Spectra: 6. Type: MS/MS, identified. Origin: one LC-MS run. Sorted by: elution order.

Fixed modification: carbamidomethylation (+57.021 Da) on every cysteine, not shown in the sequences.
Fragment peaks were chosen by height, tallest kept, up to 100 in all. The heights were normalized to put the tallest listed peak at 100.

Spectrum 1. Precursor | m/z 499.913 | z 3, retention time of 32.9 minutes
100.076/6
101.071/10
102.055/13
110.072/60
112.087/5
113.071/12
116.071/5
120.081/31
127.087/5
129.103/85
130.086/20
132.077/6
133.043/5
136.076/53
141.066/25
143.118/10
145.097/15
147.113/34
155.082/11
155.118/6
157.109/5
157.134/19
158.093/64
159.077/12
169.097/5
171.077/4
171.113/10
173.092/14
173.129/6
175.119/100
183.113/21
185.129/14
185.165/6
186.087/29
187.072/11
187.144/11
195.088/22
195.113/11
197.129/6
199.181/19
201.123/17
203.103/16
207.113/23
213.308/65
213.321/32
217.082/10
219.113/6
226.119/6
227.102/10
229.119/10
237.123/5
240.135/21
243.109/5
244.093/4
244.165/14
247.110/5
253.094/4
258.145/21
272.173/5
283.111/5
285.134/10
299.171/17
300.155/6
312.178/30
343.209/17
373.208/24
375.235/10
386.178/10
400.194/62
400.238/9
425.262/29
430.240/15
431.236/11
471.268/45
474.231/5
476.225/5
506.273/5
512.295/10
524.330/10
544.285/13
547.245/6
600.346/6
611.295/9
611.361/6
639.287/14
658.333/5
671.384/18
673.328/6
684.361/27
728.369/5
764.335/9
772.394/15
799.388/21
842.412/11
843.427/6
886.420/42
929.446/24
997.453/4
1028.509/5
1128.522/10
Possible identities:
* NALANQSDCVLHR	99%
PTMs: only the fixed ones | Formula: C60H100N22O21S | Backbone bonds with an ion: 10 of 12 | Taxon: Homo sapiens
Fragment annotation:
ion	m/z
y1	175.12
a2	158.09
y6++	400.19
immonium H	110.07
y7	886.42
y2	312.18
y3	425.26
b2	186.09
y5	684.36
y6	799.39
b3	299.17
y4	524.33
immonium Q	101.07
y9	1128.52
immonium C(cam)	133.04
immonium R-NH3	112.09
y1-H2O	157.11
y8-NH3	997.45

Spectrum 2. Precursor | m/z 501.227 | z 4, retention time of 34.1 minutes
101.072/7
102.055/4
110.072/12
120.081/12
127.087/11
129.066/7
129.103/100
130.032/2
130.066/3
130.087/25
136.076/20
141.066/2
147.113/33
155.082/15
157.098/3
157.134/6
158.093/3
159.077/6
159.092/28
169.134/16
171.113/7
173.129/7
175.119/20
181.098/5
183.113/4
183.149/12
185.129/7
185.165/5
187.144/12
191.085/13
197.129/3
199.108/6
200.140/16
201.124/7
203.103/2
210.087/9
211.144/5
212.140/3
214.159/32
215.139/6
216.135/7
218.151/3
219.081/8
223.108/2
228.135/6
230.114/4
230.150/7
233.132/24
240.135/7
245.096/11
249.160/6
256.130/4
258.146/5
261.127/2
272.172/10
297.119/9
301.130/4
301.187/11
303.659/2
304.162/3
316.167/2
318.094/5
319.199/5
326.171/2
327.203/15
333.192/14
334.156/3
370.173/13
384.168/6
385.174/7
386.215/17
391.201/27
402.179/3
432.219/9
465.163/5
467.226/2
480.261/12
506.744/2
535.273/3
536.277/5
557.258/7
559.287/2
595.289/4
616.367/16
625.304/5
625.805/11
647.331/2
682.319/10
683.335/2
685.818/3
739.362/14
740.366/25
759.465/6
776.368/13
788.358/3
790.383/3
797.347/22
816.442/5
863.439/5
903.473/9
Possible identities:
* M[Oxidation]AGASPTKDDSKDSDFWK	99%
PTMs: oxidation on M1 | Formula: C85H128N22O32S | Backbone bonds with an ion: 9 of 17 | Taxon: Homo sapiens
Fragment annotation:
ion	m/z
y1-H2O	129.10
y1	147.11
immonium W	159.09
y1-NH3	130.09
y6	797.35
b2-CH4SO	155.08
y2	333.19
b5-CH4SO	370.17
a2	191.09
y3	480.26
immonium F	120.08
y5	682.32
b2	219.08
y4	595.29
y11++	685.82
b6-CH4SO	467.23
y8++	506.74
y2-NH3	316.17

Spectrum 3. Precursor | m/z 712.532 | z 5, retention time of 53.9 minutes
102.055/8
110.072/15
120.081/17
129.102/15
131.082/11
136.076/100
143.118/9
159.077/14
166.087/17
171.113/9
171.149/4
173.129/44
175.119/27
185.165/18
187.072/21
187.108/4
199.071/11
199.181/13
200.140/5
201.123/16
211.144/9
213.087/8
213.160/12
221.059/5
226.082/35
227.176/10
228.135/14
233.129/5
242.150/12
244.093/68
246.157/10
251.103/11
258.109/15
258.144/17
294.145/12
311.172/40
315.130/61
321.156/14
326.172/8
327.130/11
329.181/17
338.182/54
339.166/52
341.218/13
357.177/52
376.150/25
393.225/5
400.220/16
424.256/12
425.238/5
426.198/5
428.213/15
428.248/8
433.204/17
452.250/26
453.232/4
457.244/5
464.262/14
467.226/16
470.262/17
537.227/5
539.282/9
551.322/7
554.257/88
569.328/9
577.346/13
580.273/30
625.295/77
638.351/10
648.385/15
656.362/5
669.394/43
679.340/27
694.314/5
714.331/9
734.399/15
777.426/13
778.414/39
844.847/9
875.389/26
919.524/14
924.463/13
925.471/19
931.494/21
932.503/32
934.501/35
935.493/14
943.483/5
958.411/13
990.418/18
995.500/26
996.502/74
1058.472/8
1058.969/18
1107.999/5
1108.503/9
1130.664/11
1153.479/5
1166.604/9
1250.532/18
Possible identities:
* ENILVSLGAVGEGFHNYHHSFPYDYSASEYR	90%
PTMs: none | Formula: C162H224N42O50 | Backbone bonds with an ion: 14 of 30 | Taxon: Homo sapiens
Fragment annotation:
ion	m/z
immonium Y	136.08
y4	554.26
y5	625.30
b2	244.09
y2	338.18
b3	357.18
b3-H2O	339.17
int SL-CO	173.13
b2-H2O	226.08
y1	175.12
b4-H2O	452.25
y7	875.39
int PYD	376.15
int GE	187.07
int LV-CO	185.17
y8	990.42
y10	1250.53
immonium F	120.08
int SLG	258.14
b4	470.26
a3	329.18
y3	467.23
int SL	201.12
immonium H	110.07
int NI	228.14
int SA	159.08
y2-NH3	321.16
int NIL	341.22
int IL-CO	199.18
int LGA	242.15
int LV	213.16
int SA-CO	131.08
int YS	251.10
b6-H2O	638.35
int IL	227.18
b5	569.33
int LG-CO	143.12
int LG	171.11
a1	102.06
b5-H2O	551.32
y6-H2O	694.31
int NI-CO	200.14
y9	1153.48
b6	656.36
y4-NH3	537.23
int VS	187.11
b4-NH3	453.23

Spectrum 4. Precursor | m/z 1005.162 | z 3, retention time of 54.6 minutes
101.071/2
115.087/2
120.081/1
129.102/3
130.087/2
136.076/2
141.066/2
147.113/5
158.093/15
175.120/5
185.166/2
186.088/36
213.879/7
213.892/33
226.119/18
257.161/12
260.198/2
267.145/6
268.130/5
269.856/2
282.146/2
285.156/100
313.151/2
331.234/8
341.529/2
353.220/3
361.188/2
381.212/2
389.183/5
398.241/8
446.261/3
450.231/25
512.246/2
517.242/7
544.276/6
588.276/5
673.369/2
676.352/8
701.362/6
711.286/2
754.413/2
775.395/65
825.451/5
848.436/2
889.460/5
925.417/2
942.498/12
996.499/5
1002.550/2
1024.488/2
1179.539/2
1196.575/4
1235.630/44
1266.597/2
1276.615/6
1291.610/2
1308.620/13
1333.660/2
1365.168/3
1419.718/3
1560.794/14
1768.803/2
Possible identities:
* NAVIPQYQALFSM[Oxidation]DKCELNVTEDALK	99%
PTMs: oxidation on M13 | Formula: C131H209N33O44S2 | Backbone bonds with an ion: 12 of 25 | Taxon: Homo sapiens
Fragment annotation:
ion	m/z
b3	285.16
b2	186.09
int PQ	226.12
a2	158.09
y22++	1308.62
a3	257.16
b4	398.24
y3	331.23
y6	676.35
int PQYQ	517.24
y12-H2O++	701.36
y22-CH4SO++	1276.62
b3-H2O	267.15
int PQYQA	588.28
b3-NH3	268.13
y8	889.46
y1	147.11
int PQY	389.18
y12	1419.72
y1-H2O	129.10
y23++	1365.17
y4	446.26
y9	1002.55
y1-NH3	130.09
b4-NH3	381.21
y15	1768.80
immonium Y	136.08
y2	260.20
immonium Q	101.07
immonium F	120.08

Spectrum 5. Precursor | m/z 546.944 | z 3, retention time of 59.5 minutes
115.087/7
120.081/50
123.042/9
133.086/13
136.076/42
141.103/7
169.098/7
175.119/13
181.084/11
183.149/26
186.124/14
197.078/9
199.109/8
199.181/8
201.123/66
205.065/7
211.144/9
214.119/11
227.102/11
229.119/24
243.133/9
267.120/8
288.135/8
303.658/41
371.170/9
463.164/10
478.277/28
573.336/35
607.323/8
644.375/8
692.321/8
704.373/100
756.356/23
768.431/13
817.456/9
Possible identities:
* DLIEFGM[Oxidation]IPEFVGR	90%
PTMs: oxidation on M7 | Formula: C75H115N17O22S | Backbone bonds with an ion: 6 of 13
Fragment annotation:
ion	m/z
y6	704.37
a2	201.12
immonium F	120.08
y4	478.28
int IP-CO	183.15
b2	229.12
y1	175.12
int PE	227.10
int IE	243.13
int IP	211.14
y7	817.46
y5	607.32
int PE-CO	199.11
int GM[Oxidation]	205.07

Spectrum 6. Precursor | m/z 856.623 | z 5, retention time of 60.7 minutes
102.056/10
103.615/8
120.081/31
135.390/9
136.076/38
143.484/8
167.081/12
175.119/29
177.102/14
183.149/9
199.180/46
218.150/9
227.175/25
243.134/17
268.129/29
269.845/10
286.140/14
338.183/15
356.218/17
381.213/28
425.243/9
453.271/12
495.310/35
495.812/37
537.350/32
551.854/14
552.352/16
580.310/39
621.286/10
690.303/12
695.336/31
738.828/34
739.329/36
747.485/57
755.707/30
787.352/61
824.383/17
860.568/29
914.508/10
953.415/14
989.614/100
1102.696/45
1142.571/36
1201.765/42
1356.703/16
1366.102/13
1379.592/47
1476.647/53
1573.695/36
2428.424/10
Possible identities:
* RPAVLPLLELVGESGNNTSTDGSLPSTPPPAEEEEDELYR	90%
PTMs: none | Formula: C184H292N48O69 | Backbone bonds with an ion: 15 of 39 | Taxon: Homo sapiens
Fragment annotation:
ion	m/z
b9	989.61
y13++	787.35
b7	747.49
y12	1476.65
y11	1379.59
b10	1102.70
b11	1201.77
y4	580.31
immonium Y	136.08
b9++ iso1	495.81
y12++ iso1	739.33
y13	1573.70
b9++	495.31
y12++	738.83
b5	537.35
y5	695.34
int VGE-H2O	268.13
b8	860.57
y1	175.12
y6	824.38
int LE	243.13
b10++ iso1	552.35
y2	338.18
b10++	551.85
int VGE	286.14
y7	953.42
y25-NH3++	1366.10
y11++	690.30
int PLLE	453.27
int PPPAEE	621.29
immonium E	102.06
Likely also present: LLETIDQLYLEYAK/2 at m/z 856.46, with y2 218.15, b2 227.18, b3 356.22, y3 381.21, y9 1142.57, y11 1356.70

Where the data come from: The proteins had been digested by trypsin. MS2 fragmentation method: HCD.